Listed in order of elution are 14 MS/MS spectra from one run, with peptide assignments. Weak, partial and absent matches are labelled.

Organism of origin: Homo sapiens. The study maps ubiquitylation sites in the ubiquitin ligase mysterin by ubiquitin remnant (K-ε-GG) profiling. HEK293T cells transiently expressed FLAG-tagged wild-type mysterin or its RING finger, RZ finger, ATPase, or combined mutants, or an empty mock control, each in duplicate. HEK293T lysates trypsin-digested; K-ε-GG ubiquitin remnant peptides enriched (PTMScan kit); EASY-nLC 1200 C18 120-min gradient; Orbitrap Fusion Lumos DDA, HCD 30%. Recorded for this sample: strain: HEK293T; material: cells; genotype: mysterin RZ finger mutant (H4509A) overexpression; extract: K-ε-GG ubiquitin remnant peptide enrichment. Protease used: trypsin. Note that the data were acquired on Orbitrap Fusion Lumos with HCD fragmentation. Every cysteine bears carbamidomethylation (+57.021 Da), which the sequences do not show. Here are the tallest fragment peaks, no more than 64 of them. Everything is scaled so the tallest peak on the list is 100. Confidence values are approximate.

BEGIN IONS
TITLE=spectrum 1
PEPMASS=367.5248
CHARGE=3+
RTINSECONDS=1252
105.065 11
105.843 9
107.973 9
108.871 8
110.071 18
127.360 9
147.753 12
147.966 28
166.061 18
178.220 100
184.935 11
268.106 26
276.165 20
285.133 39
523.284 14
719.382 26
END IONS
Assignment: FHPSGGK(gg)TR, fairly high
Mods: a diglycine remnant of ubiquitin on K7 | Molecular formula: C47H73N17O14 | Monoisotopic mass: 1099.5523 Da | From protein: Transmembrane protein 187 (TMEM187, Q14656)
Peaks accounted for:
b_2: 285.133
y_6: 719.382
y_2: 276.165
imm. H: 110.071

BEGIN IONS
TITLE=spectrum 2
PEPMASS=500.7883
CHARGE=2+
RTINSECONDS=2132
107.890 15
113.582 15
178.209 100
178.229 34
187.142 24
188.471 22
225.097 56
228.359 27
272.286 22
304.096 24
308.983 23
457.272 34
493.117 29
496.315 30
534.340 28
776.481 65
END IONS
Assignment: SHK(gg)FVLR, high
Mods: a diglycine remnant of ubiquitin on K3 | Molecular formula: C45H73N15O11 | Monoisotopic mass: 999.5614 Da | From protein: Vang-like protein 1 (VANGL1, Q8TAA9)
Peaks accounted for:
y_5: 776.481
b_2: 225.097
y_6^2+: 457.272
y_4: 534.340

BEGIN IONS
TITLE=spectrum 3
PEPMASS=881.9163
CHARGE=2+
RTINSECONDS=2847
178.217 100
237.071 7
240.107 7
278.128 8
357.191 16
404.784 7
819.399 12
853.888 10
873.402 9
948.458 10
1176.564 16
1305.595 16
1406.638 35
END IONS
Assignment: NK(gg)TEDLEATSEHFK, fairly high
Mods: a diglycine remnant of ubiquitin on K2 | Molecular formula: C74H115N21O29 | Monoisotopic mass: 1761.8170 Da | From protein: Vesicle-associated membrane protein 8 (VAMP8, Q9BV40)
Peaks accounted for:
y_12: 1406.638
b_2: 357.191
y_10: 1176.564
y_11: 1305.595
y_7: 819.399
y_8: 948.458
prec-NH3^2+: 873.402

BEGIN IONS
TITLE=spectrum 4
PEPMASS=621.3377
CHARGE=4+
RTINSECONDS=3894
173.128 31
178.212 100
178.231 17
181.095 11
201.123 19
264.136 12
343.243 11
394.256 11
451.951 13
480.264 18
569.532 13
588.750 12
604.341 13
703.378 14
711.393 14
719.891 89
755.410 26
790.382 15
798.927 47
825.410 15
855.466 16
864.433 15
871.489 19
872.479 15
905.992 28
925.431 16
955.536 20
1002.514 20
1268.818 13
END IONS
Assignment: SLSSPTVTLSAPLEGAK(gg)DSPVRR, fairly high
Mods: a diglycine remnant of ubiquitin on K17 | Molecular formula: C105H180N32O37 | Monoisotopic mass: 2481.3187 Da | From protein: E3 ubiquitin-protein ligase NEDD4-like (NEDD4L, Q96PU5)
Peaks accounted for:
y_12^2+: 719.891
y_14^2+: 798.927
a_2: 173.128
y_16^2+: 905.992
y_13^2+: 755.410
b_2: 201.123
y_12^3+: 480.264
y_15^2+: 855.466
y_6-H2O: 711.393

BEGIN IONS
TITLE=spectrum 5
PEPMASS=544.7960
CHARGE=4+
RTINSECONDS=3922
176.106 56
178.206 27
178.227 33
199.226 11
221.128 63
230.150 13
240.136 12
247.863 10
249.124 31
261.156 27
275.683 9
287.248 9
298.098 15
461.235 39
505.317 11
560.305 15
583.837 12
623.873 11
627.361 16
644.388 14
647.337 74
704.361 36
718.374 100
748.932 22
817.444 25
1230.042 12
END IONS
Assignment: FTSDTKPIINK(gg)VASVAENK, medium or FTSDTK(gg)PIINKVASVAENK, very low
Positional isomers that this scan does not fully resolve.
From protein: Nuclear pore complex protein Nup93 (NUP93, Q8N1F7)
Peaks accounted for for the first candidate:
y_7: 718.374
y_6: 647.337
a_2: 221.128
y_4: 461.235
b_2: 249.124
y_2: 261.156
y_8: 817.444
y_13^2+: 748.932
y_5: 560.305
int(TK): 230.150

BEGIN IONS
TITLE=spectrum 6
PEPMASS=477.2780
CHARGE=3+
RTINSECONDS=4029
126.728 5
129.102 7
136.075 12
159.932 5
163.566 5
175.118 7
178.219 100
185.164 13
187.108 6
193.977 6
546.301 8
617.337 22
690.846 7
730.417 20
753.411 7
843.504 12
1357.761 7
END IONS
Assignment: LVGMSVLLAK(gg)ER, fairly high
Mods: a diglycine remnant of ubiquitin on K10 | Molecular formula: C62H112N18O18S | Monoisotopic mass: 1428.8123 Da | From protein: Vacuolar protein-sorting-associated protein 36 (VPS36, Q86VN1)
Peaks accounted for:
y_4: 617.337
y_5: 730.417
a_2: 185.164
y_6: 843.504
y_3: 546.301
y_1: 175.118

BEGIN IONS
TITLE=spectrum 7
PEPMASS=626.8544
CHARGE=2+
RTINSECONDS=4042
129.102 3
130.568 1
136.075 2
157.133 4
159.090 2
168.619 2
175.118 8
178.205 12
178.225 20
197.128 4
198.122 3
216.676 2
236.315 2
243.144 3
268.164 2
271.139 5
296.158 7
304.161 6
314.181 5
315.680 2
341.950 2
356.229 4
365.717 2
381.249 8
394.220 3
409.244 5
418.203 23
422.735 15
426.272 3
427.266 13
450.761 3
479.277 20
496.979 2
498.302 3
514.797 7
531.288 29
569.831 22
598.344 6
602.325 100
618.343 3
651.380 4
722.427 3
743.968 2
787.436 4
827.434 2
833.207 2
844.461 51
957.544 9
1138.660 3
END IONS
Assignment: (pyro)-QLALK(gg)ALNER, high
Mods: cyclisation to pyroglutamate on the N-terminus and a diglycine remnant of ubiquitin on K5 | Molecular formula: C54H93N17O17 | Monoisotopic mass: 1251.6935 Da | From protein: Transmembrane protein 115 (TMEM115, Q12893)
Peaks accounted for:
y_5: 602.325
y_6: 844.461
y_4: 531.288
y_3: 418.203
y_7^2+: 479.277
y_6^2+: 422.735
int(ALK(gg)): 427.266
y_7: 957.544
y_1: 175.118
a_4: 381.249
b_3: 296.158
y_8^2+: 514.797
y_2: 304.161
b_4: 409.244
int(K(gg)A): 314.181
b_5: 651.380
int(LK(gg)): 356.229
a_2: 197.128
prec-NH3^2+: 618.343
int(ALK(gg)A): 498.302
a_3: 268.164
y_6-NH3: 827.434

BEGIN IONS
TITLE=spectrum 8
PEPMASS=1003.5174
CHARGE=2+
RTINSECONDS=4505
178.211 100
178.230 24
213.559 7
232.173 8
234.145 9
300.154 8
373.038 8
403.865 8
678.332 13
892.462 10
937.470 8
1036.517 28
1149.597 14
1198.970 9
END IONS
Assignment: LGELSDK(gg)IGSTIDDTISK, fairly high
Mods: a diglycine remnant of ubiquitin on K7 | Molecular formula: C84H144N22O34 | Monoisotopic mass: 2005.0215 Da | From protein: Clathrin interactor 1 (CLINT1, Q14677)
Peaks accounted for:
y_10: 1036.517
y_11: 1149.597
y_6: 678.332
y_8: 892.462
y_2: 234.145
b_3: 300.154

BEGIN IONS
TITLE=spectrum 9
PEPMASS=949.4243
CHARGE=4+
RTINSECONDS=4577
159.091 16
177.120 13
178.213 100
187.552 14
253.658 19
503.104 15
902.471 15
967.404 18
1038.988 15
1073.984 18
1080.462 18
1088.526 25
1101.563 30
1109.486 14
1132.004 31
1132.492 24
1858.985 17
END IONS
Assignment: LGTYMGHTGAVWCVDADWDTK(gg)HVLTGSADNSCR, low
Peaks accounted for:
b_11: 1088.526
y_18^2+: 1073.984
y_10: 1080.462
y_9: 967.404
imm. W: 159.091

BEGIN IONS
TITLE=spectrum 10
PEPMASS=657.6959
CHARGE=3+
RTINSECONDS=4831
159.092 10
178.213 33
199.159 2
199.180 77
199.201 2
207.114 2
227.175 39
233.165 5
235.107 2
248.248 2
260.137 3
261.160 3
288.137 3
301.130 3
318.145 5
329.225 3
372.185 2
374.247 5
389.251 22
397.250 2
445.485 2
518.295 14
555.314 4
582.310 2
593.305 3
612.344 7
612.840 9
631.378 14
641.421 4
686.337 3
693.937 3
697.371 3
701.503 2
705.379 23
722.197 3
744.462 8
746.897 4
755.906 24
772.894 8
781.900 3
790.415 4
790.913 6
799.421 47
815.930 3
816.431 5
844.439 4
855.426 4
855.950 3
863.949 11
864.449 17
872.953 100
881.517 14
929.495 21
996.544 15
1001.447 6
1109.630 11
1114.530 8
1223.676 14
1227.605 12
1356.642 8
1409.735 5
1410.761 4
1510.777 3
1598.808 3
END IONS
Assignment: ILFSTWNLDHIIEK(gg)K, medium or ILFSTWNLDHIIEKK(gg), very low
Positional isomers that this scan does not fully resolve.
From protein: DNA fragmentation factor subunit beta (DFFB, O76075)
Peaks accounted for for the first candidate:
y_13^2+: 872.953
a_2: 199.180
y_12^2+: 799.421
b_2: 227.175
y_11^2+: 755.906
y_10^2+: 705.379
y_2: 389.251
y_14^2+: 929.495
y_13-NH3^2+: 864.449
y_7: 996.544
y_3: 518.295
y_4: 631.378
y_9: 1223.676
y_6: 881.517
b_10: 1227.605
y_8: 1109.630
y_13-H2O^2+: 863.949
imm. W: 159.092
y_5: 744.462
y_9^2+: 612.344
y_12-NH3^2+: 790.913
b_3: 374.247
y_10: 1409.735
int(LF-CO): 233.165
y_12-H2O^2+: 790.415
y_11-H2O^2+: 746.897
b_7-H2O: 844.439
y_8^2+: 555.314
y_11: 1510.777
int(LF): 261.160
int(WN): 301.130
int(FS): 235.107
int(EK(gg)): 372.185
int(FS-CO): 207.114

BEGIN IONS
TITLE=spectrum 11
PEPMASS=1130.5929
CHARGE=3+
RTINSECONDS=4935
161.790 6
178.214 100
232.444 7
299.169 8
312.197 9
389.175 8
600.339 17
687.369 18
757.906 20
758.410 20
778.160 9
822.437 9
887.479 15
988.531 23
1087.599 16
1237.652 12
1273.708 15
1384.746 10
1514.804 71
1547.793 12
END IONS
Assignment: IAPTK(gg)NEQQLFYISQPGSSVVTSLSPGEAVK, fairly high
Mods: a diglycine remnant of ubiquitin on K5 | Molecular formula: C150H241N39O50 | Monoisotopic mass: 3388.7514 Da | From protein: Double-strand break repair protein MRE11 (MRE11, P49959)
Peaks accounted for:
y_16: 1514.804
y_10: 988.531
y_16^2+ 13C: 758.410
y_16^2+: 757.906
y_7: 687.369
y_6: 600.339
y_11: 1087.599
y_9: 887.479
y_13: 1273.708
b_12: 1547.793
b_10: 1237.652
b_11: 1384.746
b_13-NH3^2+: 822.437

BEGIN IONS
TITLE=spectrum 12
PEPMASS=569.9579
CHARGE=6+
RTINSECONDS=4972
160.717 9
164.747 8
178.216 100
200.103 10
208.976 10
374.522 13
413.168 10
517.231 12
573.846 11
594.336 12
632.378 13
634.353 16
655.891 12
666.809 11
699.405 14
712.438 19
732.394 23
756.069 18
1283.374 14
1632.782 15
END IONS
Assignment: AQGHGAK(gg)GDNVYEFHLEFLDLVKPEPVYK, low or AQGHGAKGDNVYEFHLEFLDLVK(gg)PEPVYK, very low
Positional isomers that this scan does not fully resolve.
Peaks accounted for for the first candidate:
y_6: 732.394
y_18^3+: 756.069
b_10-NH3^2+: 517.231
y_10^2+: 594.336
b_2: 200.103

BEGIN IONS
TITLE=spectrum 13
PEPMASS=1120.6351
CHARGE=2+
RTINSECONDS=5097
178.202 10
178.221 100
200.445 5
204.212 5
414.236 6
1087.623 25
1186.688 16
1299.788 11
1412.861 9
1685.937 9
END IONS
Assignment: AIAEGLGSELLVGTTK(gg)NALLR, fairly high
Mods: a diglycine remnant of ubiquitin on K16 | Molecular formula: C97H170N28O32 | Monoisotopic mass: 2239.2536 Da | From protein: Echinoderm microtubule-associated protein-like 3 (EML3, Q32P44)
Peaks accounted for:
y_9: 1087.623
y_10: 1186.688
y_11: 1299.788
y_12: 1412.861
y_15: 1685.937

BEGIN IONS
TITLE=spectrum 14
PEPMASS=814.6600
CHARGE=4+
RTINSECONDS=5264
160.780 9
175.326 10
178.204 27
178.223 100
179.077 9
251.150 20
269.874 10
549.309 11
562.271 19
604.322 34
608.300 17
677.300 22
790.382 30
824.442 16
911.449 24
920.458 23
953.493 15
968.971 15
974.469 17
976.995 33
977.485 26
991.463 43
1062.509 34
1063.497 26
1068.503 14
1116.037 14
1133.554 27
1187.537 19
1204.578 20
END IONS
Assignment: LHNLAQFEGGESK(gg)VNTLVAAANSLDNLCR, fairly high
Mods: a diglycine remnant of ubiquitin on K13 | Molecular formula: C137H223N43O47S | Monoisotopic mass: 3254.6102 Da | From protein: Transformation/transcription domain-associated protein (TRRAP, Q9Y4A5)
Peaks accounted for:
y_8: 991.463
y_9: 1062.509
b_17^2+: 976.995
y_6: 790.382
y_10: 1133.554
b_16-H2O^2+: 911.449
b_16^2+: 920.458
y_5: 677.300
y_11: 1204.578
b_2: 251.150
y_11-NH3: 1187.537
y_4: 562.271
b_7: 824.442
b_8: 953.493
b_5: 549.309